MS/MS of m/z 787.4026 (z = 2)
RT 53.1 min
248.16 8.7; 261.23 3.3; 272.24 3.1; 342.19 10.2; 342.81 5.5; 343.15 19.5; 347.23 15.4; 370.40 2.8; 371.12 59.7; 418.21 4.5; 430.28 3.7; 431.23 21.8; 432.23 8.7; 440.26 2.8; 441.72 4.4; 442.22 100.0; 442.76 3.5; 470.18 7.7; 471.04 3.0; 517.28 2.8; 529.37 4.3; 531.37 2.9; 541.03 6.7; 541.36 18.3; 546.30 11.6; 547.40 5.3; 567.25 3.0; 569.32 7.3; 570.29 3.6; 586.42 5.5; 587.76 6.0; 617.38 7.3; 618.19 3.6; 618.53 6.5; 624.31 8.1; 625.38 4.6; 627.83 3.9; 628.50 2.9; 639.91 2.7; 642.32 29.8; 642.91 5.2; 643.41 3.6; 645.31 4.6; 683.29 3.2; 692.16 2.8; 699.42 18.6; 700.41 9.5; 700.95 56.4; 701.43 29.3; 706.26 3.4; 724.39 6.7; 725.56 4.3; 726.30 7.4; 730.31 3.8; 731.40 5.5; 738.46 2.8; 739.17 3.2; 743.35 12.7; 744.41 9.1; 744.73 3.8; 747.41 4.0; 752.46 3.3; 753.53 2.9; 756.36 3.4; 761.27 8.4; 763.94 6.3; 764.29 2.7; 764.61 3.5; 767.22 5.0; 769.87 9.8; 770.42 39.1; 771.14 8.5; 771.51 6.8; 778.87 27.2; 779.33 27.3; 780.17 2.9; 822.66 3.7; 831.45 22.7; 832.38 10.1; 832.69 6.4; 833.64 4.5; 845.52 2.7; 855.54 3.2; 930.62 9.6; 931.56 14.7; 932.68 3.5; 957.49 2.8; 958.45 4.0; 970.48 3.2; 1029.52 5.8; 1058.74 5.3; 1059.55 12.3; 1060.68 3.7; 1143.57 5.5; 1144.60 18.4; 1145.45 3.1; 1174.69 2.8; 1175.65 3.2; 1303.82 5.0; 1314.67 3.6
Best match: SSPEDKVTLADGLNK, probability 99%
Modified residues: none | Calculated monoisotopic mass: 1572.7995 Da | Source protein: Cation-transporting P-type ATPase N-terminal domain-containing protein (AB1Y20_012742, A0AB34IM98) | Protein's organism: Prymnesium parvum | Observed mass: 1572.791 Da
Fragment assignments: y8 831.45 | y4 431.23 | b7 743.35 | y5 546.30 | y8 13C 832.38 | y9 930.62 | y4 13C 432.23 | b7-NH3 726.30 | y6 617.38 | b11 1143.57 | y5 13C 547.40 | y7 730.31 | y6 13C 618.19 | y2 261.23 | b3 272.24 | b9 957.49

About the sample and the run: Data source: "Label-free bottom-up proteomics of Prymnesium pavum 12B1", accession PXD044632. The material is from Prymnesium parvum. The protein sample was treated with trypsin for digestion. The spectra come from Orbitrap Fusion, and fragmentation was by CID. Low-resolution MS/MS; allow 0.5 m/z on fragment masses.